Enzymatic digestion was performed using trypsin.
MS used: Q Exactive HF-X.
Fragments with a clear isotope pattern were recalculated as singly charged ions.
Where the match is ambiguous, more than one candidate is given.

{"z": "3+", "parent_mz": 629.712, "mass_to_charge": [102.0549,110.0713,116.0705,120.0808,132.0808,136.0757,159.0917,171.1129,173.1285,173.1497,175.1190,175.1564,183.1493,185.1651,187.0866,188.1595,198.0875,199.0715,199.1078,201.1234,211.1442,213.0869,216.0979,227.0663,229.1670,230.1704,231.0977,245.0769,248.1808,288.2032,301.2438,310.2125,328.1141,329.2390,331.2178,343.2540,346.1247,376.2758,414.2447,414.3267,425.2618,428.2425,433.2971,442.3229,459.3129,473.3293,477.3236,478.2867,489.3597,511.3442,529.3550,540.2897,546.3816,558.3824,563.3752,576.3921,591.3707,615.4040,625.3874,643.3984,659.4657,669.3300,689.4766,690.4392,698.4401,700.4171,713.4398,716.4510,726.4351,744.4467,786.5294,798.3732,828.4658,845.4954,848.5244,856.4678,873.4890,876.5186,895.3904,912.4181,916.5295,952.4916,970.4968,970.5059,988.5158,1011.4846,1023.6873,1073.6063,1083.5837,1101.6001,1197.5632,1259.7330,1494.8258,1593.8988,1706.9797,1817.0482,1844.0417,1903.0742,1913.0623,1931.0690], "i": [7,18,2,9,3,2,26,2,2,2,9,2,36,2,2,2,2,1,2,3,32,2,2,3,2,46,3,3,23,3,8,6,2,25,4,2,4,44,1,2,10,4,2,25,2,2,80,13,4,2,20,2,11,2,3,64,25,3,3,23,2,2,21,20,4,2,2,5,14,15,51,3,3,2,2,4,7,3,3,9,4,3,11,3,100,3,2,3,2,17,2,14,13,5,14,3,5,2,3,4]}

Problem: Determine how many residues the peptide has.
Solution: The peptide has 13 residues.

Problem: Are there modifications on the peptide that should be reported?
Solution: Yes: a TMT 6/10/11-plex tag on the N-terminus and a TMT 6/10/11-plex tag on K13.

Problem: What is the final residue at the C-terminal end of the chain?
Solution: That is lysine (K).

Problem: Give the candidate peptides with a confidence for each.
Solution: {"[TMT6plex]-VLSNTEDLPLVTK[TMT6plex]": 0.99}

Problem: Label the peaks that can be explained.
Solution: 376.2758 is y(1), 477.3236 is y(2), 576.3921 is y(3), 689.4766 is y(4), 786.5294 is y(5), 329.2390 is b(1), 442.3229 is b(2), 529.3550 is b(3), 643.3984 is b(4), 744.4467 is b(5), 873.4890 is b(6), 988.5158 is b(7), 1101.6001 is b(8), 459.3129 is y(2)-H2O, 558.3824 is y(3)-H2O, 511.3442 is b(3)-H2O, 625.3874 is b(4)-H2O, 726.4351 is b(5)-H2O, 856.4678 is b(6)-NH3, 970.5059 is b(7)-H2O, 1083.5837 is b(8)-H2O, 1494.8258 is b(12)-NH3, 301.2438 is a(1), 414.3267 is a(2), 615.4040 is a(4), 716.4510 is a(5), 845.4954 is a(6), 1073.6063 is a(8), 173.1285 is int LS-CO, 183.1493 is int LP-CO, 198.0875 is int NT-H2O, 201.1234 is int LS, 211.1442 is int LP, 213.0869 is int TE-H2O, 216.0979 is int NT, 227.0663 is int ED-H2O, 231.0977 is int TE, 245.0769 is int ED, 310.2125 is int PLV, 328.1141 is int TED-H2O, 346.1247 is int TED, 102.0549 is imm E, 230.1704 is whole tag

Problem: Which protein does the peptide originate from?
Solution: Secreted Ly-6/uPAR domain-containing protein 2 (SLURP2, P0DP57), residues 54 to 66; the same sequence is also encoded elsewhere (other genes: 1).

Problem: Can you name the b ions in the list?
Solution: b1, b2, b3, b4, b5, b6, b7 and b8.

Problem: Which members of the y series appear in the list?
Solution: y1, y2, y3, y4 and y5.

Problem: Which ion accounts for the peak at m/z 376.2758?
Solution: The annotation at m/z 376.2758 is y(1), which stands for the last residue (K), charge 1+.